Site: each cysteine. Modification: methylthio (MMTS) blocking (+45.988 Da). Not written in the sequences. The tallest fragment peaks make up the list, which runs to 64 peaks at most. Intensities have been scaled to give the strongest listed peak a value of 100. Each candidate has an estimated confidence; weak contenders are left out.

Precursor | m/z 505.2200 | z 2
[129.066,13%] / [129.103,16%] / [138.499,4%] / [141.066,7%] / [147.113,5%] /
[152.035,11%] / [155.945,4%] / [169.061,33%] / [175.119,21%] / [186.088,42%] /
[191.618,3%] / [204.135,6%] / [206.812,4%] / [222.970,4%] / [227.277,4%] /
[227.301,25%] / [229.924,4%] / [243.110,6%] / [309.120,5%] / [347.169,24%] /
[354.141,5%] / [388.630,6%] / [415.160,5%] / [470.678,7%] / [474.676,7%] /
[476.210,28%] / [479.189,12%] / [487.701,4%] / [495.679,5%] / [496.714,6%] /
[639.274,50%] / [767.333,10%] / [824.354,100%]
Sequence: GQGQYEGDR
Probability: 99%
PTMs: none | Chemical formula: C40H60N14O17 | Theoretical neutral mass: 1008.4261 Da | Error: -0.6 ppm | Share of listed intensity explained: 66% | Cleavages seen: 6 of 8 | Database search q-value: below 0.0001 | Taxon: Arabidopsis thaliana
Peak labels: 175.119 = y1 +R, 347.169 = y3 +GD, 476.210 = y4 +E, 639.274 = y5 +Y, 767.333 = y6 +Q, 824.354 = y7 +G, 186.088 = b2 +GQ, 243.110 = b3 +G, 169.061 = b2-NH3, 354.141 = b4-NH3

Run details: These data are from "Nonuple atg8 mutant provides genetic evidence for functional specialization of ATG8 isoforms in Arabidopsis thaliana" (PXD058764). The sample comes from Arabidopsis thaliana. The sample: strain: Col-0; material: seedlings, 7-day-old; extract: streptavidin pull-down of biotinylated proteins, on-bead trypsin digest. Protease: trypsin. Setup: Orbitrap Exploris 480, HCD.